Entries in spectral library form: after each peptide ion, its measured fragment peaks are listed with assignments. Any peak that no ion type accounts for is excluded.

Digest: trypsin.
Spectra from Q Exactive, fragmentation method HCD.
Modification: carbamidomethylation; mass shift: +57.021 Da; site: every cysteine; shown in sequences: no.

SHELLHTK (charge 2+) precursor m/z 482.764
129.10 100 y1-H2O
130.09 15 y1-NH3
147.11 17 y1
197.10 10 a2
207.09 4 b2-H2O
225.10 48 b2
230.15 6 y2-H2O
248.16 11 y2
336.13 4 b3-H2O
354.14 16 b3
359.19 3 b6++
367.21 10 y3-H2O
385.22 12 y3
430.74 4 y7-NH3++
439.25 5 y7++
467.22 13 b4
493.28 6 internal-HELL
498.31 4 y4
580.31 7 b5
611.38 4 y5
722.42 8 y6-H2O
740.44 12 y6
P(correct): 99%

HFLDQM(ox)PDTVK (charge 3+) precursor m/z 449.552
120.08 55 F immonium
129.10 100 y1-H2O
130.09 53 y1-NH3
147.11 63 y1
246.18 16 y2
257.14 21 a2
285.14 24 b2
296.12 12 internal-PDT-H2O
314.13 18 internal-PDT
347.23 12 y3
398.22 7 b3
513.25 21 b4
559.31 29 y5
641.31 12 b5
P(correct): 99%

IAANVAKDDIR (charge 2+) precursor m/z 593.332
157.13 25 a2
158.09 25 y1-NH3
175.12 61 y1
185.13 35 b2
186.09 14 internal-AN
200.14 4 internal-AK
256.16 9 b3
257.12 9 internal-AAN
271.18 4 y2-NH3
285.16 8 internal-ANV
288.20 100 y2
356.19 11 internal-AANV
370.21 7 b4
403.23 5 y3
430.19 4 internal-AKDD
469.28 3 b5
501.27 7 y9++
518.26 9 y4
536.79 4 y10++
646.35 10 y5
717.39 38 y6
816.46 9 y7
898.46 8 b9
930.50 10 y8
984.50 7 y9-NH3
1001.54 15 y9
1072.58 6 y10
P(correct): 99%